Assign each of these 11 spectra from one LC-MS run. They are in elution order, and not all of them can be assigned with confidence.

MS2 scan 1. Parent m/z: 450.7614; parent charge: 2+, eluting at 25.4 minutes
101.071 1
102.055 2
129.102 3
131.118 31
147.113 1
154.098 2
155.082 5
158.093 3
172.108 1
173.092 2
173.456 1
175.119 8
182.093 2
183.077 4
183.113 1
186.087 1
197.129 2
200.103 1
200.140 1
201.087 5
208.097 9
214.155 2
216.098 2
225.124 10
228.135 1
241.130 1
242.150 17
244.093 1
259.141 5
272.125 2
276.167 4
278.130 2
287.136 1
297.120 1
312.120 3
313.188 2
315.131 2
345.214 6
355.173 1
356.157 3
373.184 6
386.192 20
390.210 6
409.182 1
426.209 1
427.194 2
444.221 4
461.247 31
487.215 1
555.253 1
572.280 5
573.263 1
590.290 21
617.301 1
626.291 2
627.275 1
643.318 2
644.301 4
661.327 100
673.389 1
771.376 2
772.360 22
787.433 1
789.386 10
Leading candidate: LNEAKPTK
Assignment confidence: 0.35
Could also be: none of these - 0.65
What each peak is: 345.214 is y3, 129.102 is y1-H2O, 102.055 is imm(E), 787.433 is y7, 147.113 is y1, 200.140 is a2, 673.389 is y6, 228.135 is b2

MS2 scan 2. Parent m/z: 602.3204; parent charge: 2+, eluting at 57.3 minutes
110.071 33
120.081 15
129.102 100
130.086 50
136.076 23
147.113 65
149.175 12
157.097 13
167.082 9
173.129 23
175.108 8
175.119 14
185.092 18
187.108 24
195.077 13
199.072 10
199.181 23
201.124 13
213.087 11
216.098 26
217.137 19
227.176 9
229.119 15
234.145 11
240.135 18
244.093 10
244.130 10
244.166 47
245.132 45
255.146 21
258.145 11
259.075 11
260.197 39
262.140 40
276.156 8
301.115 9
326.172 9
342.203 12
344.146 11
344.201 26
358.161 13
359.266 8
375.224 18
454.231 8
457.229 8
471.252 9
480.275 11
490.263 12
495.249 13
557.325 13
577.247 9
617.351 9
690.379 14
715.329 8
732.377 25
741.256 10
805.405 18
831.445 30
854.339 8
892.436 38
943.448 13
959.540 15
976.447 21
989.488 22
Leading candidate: NEKVDELLDK via the M+1 peak
Assignment confidence: 0.99
Chemical formula: C51H87N13O20
What each peak is: 129.102 is y1-H2O, 147.113 is y1, 130.086 is y1-NH3, 262.140 is y2, 831.445 is y7, 216.098 is a2, 732.377 is y6, 375.224 is y3, 959.540 is y8, 358.161 is int(DEL), 342.203 is int(LLD), 344.146 is int(VDE), 480.275 is y8++, 244.093 is b2, 244.130 is y2-H2O, 471.252 is b4, 617.351 is y5, 715.329 is b6, 457.229 is int(VDEL), 454.231 is b4-NH3

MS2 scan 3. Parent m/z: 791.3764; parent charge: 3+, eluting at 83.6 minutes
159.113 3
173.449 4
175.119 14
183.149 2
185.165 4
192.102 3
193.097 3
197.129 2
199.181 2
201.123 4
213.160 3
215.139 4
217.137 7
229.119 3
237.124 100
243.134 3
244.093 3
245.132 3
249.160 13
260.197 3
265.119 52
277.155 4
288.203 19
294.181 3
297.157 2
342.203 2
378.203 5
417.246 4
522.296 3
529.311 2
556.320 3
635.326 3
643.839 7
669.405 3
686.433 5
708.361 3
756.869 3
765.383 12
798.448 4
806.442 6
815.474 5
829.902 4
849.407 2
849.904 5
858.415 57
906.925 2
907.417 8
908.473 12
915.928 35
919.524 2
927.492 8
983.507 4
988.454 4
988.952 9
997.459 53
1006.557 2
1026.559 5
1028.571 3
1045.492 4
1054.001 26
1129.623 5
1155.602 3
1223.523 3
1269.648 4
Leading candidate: TYIYDGENENEVEEIRELR via the M+1 peak
Assignment confidence: 0.99
Chemical formula: C101H155N27O39
What each peak is: 237.124 is a2, 858.415 is y14++, 997.459 is y16++, 265.119 is b2, 915.928 is y15++, 1054.001 is y17++, 288.203 is y2, 175.119 is y1, 249.160 is int(YI-CO), 765.383 is y12++, 988.952 is y16-NH3++, 907.417 is y15-NH3++, 927.492 is y7-NH3, 643.839 is y10++, 849.904 is y14-NH3++, 686.433 is y5, 378.203 is b3, 1026.559 is y8-NH3, 815.474 is y6, 277.155 is int(YI), 215.139 is int(EI-CO), 829.902 is y13++, 1269.648 is y10-NH3, 417.246 is y3, 798.448 is y6-NH3, 1045.492 is y17-NH3++, 201.123 is int(EV-CO), 988.454 is y16-H2O++, 708.361 is y11++, 556.320 is y4-NH3, 229.119 is int(EV), 244.093 is int(EN), 522.296 is y8++, 756.869 is y12-NH3++, 669.405 is y5-NH3, 1155.602 is y9-NH3, 243.134 is int(EI), 635.326 is y10-NH3++, 906.925 is y15-H2O++, 849.407 is y14-H2O++

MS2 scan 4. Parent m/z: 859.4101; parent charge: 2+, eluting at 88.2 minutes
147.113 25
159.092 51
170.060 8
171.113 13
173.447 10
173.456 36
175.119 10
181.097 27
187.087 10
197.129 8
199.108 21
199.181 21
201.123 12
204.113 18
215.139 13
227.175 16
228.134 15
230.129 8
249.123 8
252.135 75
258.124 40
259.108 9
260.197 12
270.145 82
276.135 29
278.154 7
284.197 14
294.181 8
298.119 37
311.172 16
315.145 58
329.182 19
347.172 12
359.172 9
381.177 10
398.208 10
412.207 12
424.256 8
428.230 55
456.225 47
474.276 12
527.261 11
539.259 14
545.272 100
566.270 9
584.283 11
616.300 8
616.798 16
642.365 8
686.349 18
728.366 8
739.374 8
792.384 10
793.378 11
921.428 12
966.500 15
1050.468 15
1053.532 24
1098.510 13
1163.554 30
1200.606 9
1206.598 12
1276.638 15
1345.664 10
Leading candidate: DSLSNFSGGLTVSYNR via the M+1 peak
Assignment confidence: 0.45
Could also be: DSLSN(deam)FSGGLTVSYNR - 0.30; none of these - 0.25
What each peak is, assuming the first: 1053.532 is y10, 966.500 is y9, 539.259 is y4, 175.119 is y1, 1200.606 is y11, 739.374 is y6

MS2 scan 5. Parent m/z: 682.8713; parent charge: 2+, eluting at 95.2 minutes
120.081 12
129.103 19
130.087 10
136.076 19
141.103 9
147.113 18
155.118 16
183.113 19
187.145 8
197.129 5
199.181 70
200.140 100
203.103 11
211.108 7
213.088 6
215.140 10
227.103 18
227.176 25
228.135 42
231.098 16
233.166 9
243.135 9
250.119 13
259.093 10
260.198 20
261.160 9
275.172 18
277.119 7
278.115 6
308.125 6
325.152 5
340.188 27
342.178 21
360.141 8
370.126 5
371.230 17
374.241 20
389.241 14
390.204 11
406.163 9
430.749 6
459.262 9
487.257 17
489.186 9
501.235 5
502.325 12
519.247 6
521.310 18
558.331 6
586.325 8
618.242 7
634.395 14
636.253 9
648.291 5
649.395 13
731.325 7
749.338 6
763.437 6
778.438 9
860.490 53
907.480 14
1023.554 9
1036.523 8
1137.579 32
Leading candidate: NINYPELFVGAK
Assignment confidence: 0.90
Chemical formula: C64H97N15O18
What each peak is: 200.140 is a2, 860.490 is y8, 228.135 is b2, 340.188 is int(PEL), 342.178 is b3, 374.241 is y4, 129.103 is y1-H2O, 136.076 is imm(Y), 521.310 is y5, 147.113 is y1, 275.172 is y3, 227.103 is int(PE), 487.257 is int(PELF), 634.395 is y6, 250.119 is int(NY-CO), 120.081 is imm(F), 390.204 is int(ELF), 215.140 is int(EL-CO), 130.087 is y1-NH3, 1023.554 is y9, 243.135 is int(EL), 261.160 is int(LF), 233.166 is int(LF-CO), 586.325 is int(PELFV), 211.108 is b2-NH3, 763.437 is y7, 278.115 is int(NY), 430.749 is y8++, 325.152 is b3-NH3

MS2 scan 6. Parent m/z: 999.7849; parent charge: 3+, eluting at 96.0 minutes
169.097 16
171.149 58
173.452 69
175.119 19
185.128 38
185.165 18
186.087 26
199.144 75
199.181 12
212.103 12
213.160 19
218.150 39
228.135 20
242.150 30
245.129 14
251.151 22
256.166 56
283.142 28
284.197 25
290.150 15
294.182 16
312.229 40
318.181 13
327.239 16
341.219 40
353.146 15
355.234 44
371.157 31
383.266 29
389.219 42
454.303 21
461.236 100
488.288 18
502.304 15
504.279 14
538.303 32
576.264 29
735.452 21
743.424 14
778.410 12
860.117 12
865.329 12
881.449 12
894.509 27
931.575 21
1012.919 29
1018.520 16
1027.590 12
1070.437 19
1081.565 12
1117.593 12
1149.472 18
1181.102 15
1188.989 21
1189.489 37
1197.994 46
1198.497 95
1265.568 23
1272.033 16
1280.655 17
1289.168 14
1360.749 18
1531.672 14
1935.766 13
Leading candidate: C(cam)QNAGQEAGSLTPESTGAPVEEEDPFFK via the M+2 peak
Assignment confidence: 0.50
Could also be: none of these - 0.50
What each peak is: 538.303 is y4, 294.182 is y2

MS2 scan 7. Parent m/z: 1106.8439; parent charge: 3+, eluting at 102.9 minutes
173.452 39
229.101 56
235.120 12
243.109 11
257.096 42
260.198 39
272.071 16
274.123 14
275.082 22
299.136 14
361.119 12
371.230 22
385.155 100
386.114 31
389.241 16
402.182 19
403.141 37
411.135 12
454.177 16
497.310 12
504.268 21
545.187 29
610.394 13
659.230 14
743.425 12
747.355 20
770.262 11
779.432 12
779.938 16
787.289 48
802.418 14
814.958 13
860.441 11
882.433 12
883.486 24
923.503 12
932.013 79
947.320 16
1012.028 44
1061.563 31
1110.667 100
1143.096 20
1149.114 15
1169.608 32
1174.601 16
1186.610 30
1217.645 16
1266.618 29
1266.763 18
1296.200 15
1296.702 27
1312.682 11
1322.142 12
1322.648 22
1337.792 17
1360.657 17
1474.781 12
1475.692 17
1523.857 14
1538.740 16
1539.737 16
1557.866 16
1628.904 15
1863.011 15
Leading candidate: C(pyrocam)IQC(cam)NQC(cam)SYVC(cam)PHAAIRPFLINEDELK
Assignment confidence: 0.75
Could also be: none of these - 0.25
What each peak is: 385.155 is b3, 932.013 is y16++, 229.101 is a2, 787.289 is b6, 1012.028 is y17++, 257.096 is b2, 260.198 is y2, 403.141 is int(QC(cam)N), 1061.563 is y18++, 1186.610 is y20++, 545.187 is b4, 1266.618 is y21++, 883.486 is y15++, 1322.648 is y22-NH3++ M+1, 275.082 is int(C(cam)N), 371.230 is y3-H2O, 504.268 is y4, 747.355 is y6, 1143.096 is y19++, 402.182 is int(IQC(cam)), 779.938 is y13++ M+1, 1217.645 is y10, 947.320 is b7, 1557.866 is y13, 389.241 is y3, 1863.011 is y16, 1628.904 is y14, 659.230 is b5, 814.958 is y14++, 779.432 is y13++, 235.120 is int(PH), 411.135 is int(C(cam)SY), 1322.142 is y22-NH3++, 923.503 is y16-NH3++, 770.262 is b6-NH3, 860.441 is y7, 243.109 is int(NQ)

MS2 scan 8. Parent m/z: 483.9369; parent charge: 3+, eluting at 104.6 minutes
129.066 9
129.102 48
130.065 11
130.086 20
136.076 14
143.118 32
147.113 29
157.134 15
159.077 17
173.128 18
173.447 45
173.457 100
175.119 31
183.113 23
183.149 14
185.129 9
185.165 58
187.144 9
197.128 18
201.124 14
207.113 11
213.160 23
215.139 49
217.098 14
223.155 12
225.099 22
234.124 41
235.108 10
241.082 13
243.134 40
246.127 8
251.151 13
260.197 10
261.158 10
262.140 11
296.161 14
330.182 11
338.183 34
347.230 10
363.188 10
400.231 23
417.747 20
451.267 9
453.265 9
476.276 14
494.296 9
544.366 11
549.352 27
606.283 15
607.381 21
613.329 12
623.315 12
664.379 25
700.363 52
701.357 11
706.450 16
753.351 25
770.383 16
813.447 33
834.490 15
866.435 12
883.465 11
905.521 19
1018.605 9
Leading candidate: EEGILAGLDVFKR via the M+3 peak
Assignment confidence: 0.80
Could also be: none of these - 0.20
What each peak is: 175.119 is y1, 549.352 is y4, 664.379 is y5, 417.747 is y7++, 905.521 is y8, 834.490 is y7, 241.082 is b2-H2O, 453.265 is y8++, 1018.605 is y9

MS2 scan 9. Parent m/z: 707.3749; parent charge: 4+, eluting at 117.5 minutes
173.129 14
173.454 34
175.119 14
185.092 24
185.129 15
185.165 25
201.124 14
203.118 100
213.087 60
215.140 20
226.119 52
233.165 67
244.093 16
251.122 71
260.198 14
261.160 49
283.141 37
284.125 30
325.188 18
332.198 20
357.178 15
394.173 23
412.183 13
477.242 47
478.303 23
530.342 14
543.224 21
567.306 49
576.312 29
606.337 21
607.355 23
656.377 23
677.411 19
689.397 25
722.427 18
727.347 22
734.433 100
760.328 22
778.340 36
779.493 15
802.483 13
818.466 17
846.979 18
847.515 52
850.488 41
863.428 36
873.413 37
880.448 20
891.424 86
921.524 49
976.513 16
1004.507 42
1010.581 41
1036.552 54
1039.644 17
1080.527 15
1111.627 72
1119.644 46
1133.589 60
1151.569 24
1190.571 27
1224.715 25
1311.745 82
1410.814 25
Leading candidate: EDERFTLLEGPQVSITYLGFNLRK via the M+1 peak
Assignment confidence: 0.99
Chemical formula: C128H201N33O39
What each peak is: 734.433 is y6, 891.424 is b7, 1311.745 is y11, 1111.627 is y9, 847.515 is y7, 1004.507 is b8, 1010.581 is y8, 283.141 is int(GPQ), 873.413 is b7-H2O, 863.428 is a7, 778.340 is b6, 284.125 is int(EGP), 1190.571 is b10, 1224.715 is y10, 1410.814 is y12, 656.377 is y11++, 760.328 is b6-H2O, 677.411 is y5, 846.979 is y15++, 325.188 is int(PQV), 818.466 is y14++, 976.513 is a8, 530.342 is y4, 412.183 is int(EGPQ)

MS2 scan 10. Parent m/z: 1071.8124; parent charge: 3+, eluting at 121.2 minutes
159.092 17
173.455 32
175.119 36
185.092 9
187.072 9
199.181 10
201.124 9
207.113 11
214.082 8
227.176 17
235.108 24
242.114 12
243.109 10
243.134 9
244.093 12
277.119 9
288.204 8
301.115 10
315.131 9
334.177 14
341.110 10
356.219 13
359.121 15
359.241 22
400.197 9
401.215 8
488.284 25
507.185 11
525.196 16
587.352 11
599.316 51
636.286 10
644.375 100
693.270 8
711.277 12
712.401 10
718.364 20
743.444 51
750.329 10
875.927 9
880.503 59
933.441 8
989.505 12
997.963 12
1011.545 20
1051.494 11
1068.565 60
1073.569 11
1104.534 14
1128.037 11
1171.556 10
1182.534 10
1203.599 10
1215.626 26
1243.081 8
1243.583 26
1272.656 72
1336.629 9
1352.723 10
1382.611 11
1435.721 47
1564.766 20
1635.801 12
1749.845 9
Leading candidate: NGEGPSWGSSLFEDN(deam)AEYGFGMHVGVEALR
Assignment confidence: 0.90
Chemical formula: C141H201N37O48S
What each peak is: 644.375 is y6, 1272.656 is y12, 1068.565 is y10, 880.503 is y8, 743.444 is y7, 599.316 is y11-H2O++, 1435.721 is y13, 175.119 is y1, 1215.626 is y11, 1243.583 is y23++, 488.284 is y4, 359.241 is y3, 1011.545 is y9, 718.364 is y13++, 1564.766 is y14, 159.092 is imm(W), 525.196 is b6-NH3, 997.963 is y18++, 711.277 is b7-NH3, 1635.801 is y15, 244.093 is int(GEG), 242.114 is int(GPS), 587.352 is y5, 1128.037 is y20++, 301.115 is b3, 341.110 is b4-NH3, 1171.556 is y21++, 201.124 is int(SL), 277.119 is int(FE), 875.927 is y16++, 185.092 is int(PS), 187.072 is int(GE), 933.441 is y17++, 288.204 is y2

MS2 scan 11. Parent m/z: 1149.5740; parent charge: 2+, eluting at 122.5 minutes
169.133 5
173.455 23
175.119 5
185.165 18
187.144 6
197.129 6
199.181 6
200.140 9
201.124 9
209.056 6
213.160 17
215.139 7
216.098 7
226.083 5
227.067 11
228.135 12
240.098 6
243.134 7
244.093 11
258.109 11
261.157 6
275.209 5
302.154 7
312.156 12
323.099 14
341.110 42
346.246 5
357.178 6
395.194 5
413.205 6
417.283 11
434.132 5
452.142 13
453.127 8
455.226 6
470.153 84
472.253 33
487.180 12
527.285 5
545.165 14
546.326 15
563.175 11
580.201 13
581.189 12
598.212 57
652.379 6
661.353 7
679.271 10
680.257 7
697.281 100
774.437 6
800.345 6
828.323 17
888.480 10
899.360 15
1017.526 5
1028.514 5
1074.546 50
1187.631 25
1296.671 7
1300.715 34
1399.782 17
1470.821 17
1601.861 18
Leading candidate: no reliable match

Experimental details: The biological source of the sample is Fusobacterium nucleatum subsp. nucleatum ATCC 23726. Proteins were digested with trypsin. The peptide ions were fragmented by HCD; the mass spectrometer was Orbitrap Fusion.